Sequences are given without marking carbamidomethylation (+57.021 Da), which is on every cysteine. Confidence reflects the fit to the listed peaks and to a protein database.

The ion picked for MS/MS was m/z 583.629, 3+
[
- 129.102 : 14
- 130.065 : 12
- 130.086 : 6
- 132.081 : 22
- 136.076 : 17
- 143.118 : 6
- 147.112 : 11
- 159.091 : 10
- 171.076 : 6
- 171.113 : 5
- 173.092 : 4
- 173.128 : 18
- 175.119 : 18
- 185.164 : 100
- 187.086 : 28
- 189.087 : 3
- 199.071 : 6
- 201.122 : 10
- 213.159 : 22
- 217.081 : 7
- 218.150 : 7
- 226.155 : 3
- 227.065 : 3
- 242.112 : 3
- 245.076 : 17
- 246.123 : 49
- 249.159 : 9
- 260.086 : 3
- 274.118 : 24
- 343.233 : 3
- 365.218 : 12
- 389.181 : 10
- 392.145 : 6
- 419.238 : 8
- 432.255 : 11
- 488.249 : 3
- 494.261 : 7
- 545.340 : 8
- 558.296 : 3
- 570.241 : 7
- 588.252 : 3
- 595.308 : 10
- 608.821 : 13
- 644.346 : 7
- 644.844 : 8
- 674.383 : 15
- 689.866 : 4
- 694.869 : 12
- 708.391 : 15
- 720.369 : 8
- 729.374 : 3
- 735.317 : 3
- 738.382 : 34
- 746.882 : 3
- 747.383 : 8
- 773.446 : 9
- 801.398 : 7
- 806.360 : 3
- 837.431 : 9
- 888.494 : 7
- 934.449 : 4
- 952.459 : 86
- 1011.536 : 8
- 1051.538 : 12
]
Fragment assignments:
- 159.091: imm W
- 175.119: y1
- 246.123: a2
- 274.118: b2
- 419.238: y3
- 558.296: y10(2+)
- 608.821: y11(2+)
- 644.346: y12(2+)
- 644.844: y12(2+) iso1
- 694.869: y13(2+)
- 729.374: y14-18(2+)
- 738.382: y14(2+)
- 801.398: y7-17
- 1011.536: y9-17
Best candidate: SWSTATSPLGGERPFR
P(correct): 0.90
Modified residues: none
Theoretical neutral mass: 1747.8642 Da
Bonds covered: 7 of 15
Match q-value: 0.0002
Protein: LIM and calponin homology domains-containing protein 1 (Limch1, Q3UH68)
Residues: 297-312
Neutral mass: 1747.865 Da
Residues whose order the peaks leave open: S1-W2, S7-R13, P14-F15

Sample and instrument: The sample was prepared from Mus musculus. Peptides were generated by digestion with trypsin. Instrument = Q Exactive Plus.